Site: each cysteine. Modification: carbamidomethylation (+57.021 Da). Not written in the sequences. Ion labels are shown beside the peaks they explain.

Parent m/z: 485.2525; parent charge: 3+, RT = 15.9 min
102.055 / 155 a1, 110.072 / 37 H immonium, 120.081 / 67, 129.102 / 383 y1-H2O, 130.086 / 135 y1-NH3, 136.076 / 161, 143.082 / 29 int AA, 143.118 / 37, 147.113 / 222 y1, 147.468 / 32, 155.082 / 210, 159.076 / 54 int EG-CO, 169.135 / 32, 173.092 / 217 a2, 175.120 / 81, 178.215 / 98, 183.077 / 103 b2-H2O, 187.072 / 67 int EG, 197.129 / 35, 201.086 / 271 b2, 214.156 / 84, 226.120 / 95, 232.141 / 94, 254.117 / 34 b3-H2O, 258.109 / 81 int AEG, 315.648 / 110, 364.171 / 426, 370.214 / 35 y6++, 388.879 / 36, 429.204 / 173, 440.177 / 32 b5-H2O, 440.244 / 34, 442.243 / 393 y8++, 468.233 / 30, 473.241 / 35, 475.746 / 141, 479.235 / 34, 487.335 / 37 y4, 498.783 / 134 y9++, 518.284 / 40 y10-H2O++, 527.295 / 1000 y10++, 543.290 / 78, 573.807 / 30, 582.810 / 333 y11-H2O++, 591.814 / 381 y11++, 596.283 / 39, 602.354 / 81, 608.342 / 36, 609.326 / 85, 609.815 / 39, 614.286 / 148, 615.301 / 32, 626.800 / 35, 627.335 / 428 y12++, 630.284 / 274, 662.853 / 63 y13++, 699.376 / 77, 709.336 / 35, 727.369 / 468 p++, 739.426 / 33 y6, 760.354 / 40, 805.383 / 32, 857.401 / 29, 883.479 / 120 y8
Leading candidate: EAAEGLGSHDRAIK
Certainty: confident, 99%
Modified residues: none | Chemical formula: C60H100N20O22 | Mass error: +2.4 ppm | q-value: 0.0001 | Order taken from the database: G7-S8, H9-D10, R11-I13

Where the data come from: Sample conditions: run type: standard; material: synthetic tryptic peptide pool. Spectra from Orbitrap Fusion ETD, fragmentation method HCD. These are synthetic peptides, not a digest.